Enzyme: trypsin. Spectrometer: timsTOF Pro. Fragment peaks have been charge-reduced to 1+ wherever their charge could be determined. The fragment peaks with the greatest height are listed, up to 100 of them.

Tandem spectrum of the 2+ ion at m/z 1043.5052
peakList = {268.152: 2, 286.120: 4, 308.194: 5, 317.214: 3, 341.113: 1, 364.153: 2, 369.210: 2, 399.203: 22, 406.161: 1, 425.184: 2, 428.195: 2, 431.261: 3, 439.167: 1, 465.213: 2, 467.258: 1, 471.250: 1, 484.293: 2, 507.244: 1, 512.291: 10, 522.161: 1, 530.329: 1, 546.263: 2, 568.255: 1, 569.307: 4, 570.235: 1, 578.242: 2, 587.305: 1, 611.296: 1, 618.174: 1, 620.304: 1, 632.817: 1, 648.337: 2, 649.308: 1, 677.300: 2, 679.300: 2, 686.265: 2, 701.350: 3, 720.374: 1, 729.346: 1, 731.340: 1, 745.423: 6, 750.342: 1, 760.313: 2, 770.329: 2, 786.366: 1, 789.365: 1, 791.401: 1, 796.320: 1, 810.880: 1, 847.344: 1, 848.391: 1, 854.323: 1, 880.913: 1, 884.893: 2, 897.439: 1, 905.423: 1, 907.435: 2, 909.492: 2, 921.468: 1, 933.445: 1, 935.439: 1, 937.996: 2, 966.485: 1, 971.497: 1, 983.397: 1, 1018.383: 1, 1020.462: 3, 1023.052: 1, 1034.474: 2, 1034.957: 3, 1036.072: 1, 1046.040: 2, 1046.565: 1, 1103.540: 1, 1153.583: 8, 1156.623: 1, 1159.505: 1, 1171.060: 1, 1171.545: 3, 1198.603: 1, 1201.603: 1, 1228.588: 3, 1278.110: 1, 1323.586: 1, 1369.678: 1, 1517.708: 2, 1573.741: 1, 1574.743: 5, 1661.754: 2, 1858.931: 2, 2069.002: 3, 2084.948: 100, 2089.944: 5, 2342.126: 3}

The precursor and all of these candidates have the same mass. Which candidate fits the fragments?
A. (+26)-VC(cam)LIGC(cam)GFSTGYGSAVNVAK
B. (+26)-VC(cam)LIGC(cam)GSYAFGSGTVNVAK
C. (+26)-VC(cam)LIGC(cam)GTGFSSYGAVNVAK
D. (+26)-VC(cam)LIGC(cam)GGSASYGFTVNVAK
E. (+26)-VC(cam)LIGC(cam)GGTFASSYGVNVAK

Answer: A
Compare the matched b and y ions: 15 for A, 11 for B, 11 for C, 11 for D and 11 for E.

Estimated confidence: 90%
Marked peaks: 317.214 (y3), 431.261 (y4), 530.329 (y5), 745.423 (y8), 1153.583 (y12), 1517.708 (y15), 1574.743 (y16), 286.120 (b2), 399.203 (b3), 512.291 (b4), 569.307 (b5), 729.346 (b6), 786.366 (b7), 933.445 (b8), 1020.462 (b9), 750.342 (y15-H2O^2), 1323.586 (b12-H2O), 484.293 (a4), 701.350 (a6)